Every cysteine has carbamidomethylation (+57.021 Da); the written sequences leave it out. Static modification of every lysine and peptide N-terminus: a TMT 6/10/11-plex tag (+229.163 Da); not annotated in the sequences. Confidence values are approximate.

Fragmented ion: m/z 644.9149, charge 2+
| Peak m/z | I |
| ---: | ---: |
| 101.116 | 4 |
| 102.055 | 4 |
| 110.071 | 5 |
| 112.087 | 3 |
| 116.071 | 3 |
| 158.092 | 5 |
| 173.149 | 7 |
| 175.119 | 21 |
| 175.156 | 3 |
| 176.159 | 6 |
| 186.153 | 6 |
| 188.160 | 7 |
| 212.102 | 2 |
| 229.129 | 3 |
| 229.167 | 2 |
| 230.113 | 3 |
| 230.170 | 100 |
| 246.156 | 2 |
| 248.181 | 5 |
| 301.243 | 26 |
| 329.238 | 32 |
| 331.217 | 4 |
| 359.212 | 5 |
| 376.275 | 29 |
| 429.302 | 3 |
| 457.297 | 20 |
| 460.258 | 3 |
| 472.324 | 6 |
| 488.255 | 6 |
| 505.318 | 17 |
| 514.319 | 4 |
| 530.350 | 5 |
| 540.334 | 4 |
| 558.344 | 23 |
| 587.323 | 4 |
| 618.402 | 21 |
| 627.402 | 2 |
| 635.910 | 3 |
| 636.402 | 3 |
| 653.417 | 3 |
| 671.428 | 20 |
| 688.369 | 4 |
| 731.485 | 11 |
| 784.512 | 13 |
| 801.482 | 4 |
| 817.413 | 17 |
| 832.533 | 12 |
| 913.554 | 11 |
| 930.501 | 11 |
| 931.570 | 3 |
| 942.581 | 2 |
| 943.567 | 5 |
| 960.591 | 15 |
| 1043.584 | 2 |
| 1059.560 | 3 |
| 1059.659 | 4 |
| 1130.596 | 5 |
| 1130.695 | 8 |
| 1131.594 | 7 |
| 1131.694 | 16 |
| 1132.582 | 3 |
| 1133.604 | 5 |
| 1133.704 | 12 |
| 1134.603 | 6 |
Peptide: VQTILEK [0.99]
Molecular formula: C53[13C]8H107N11[15N]2O16; Theoretical neutral mass: 1287.8168 Da; Precursor mass error: -1.2 ppm; Intensity explained: 63%; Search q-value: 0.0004; Species: Mus musculus; Precursor neutral mass: 1287.815 Da
Fragment assignments: 230.170 [tag ion], 329.238 [b1], 376.275 [y1], 301.243 [a1], 558.344 [b3], 618.402 [y3], 671.428 [b4], 457.297 [b2], 505.318 [y2], 960.591 [y6], 784.512 [b5], 832.533 [y5], 913.554 [b6], 731.485 [y4], 530.350 [a3], 943.567 [y6-17], 102.055 [Imm-E], 540.334 [b3-18], 653.417 [b4-18], 429.302 [a2], 635.910 [p-18^2+], 636.402 [p-17^2+], 230.113 [int. QT], 942.581 [y6-18], 212.102 [int. QT-18]

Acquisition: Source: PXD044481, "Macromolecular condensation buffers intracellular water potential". Source species: Mus musculus. Experimental condition: material: primary lung fibroblasts; tmt channels: control, hypoosmotic, hyperosmotic, low temperature, high temperature (duplicates) mixed in one run. Protease for the digest: trypsin. Instrument used: Q Exactive. Fragmentation used: HCD.